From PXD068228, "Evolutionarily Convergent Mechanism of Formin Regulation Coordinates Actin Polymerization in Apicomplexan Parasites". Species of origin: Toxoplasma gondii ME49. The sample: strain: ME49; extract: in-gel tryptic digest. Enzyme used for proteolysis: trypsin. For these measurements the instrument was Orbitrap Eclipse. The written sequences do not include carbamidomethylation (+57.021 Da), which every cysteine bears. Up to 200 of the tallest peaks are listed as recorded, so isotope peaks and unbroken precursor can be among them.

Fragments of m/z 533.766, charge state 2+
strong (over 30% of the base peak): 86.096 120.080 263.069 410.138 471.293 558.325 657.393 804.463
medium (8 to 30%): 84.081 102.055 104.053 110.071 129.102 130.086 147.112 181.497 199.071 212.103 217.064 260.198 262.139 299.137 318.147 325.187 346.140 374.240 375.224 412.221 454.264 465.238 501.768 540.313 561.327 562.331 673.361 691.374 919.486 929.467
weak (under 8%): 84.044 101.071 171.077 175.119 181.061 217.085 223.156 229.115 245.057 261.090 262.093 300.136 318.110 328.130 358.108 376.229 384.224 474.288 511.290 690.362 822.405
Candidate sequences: {"M[Oxidation]DFVSPNLK": "99%"}
Mods: oxidation on M1
Formula: C47H75N11O15S
Calculated mass: 1065.5165 Da
Intensity explained: 69%
Bond coverage: 8 of 8
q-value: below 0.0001
Protein's organism: Toxoplasma gondii
Interpreted peaks: imm K-NH3 at 84.081 | imm L/I at 86.096 | imm M at 104.053 | imm F at 120.080 | y1-H2O at 129.102 | y1-NH3 at 130.086 | y1 at 147.112 | b2-CH4SO at 199.071 | internal PN at 212.103 | b2-H2O at 245.057 | y2 at 260.198 | b2 at 263.069 | internal SPN at 299.137 | internal PNL at 325.187 | b3-CH4SO at 346.140 | y3 at 374.240 | b3 at 410.138 | internal SPNL at 412.221 | y4-NH3 at 454.264 | y4 at 471.293 | precursor-CH4SO²⁺ at 501.768 | y5-H2O at 540.313 | y5 at 558.325 | y6 at 657.393 | y7 at 804.463 | y8 at 919.486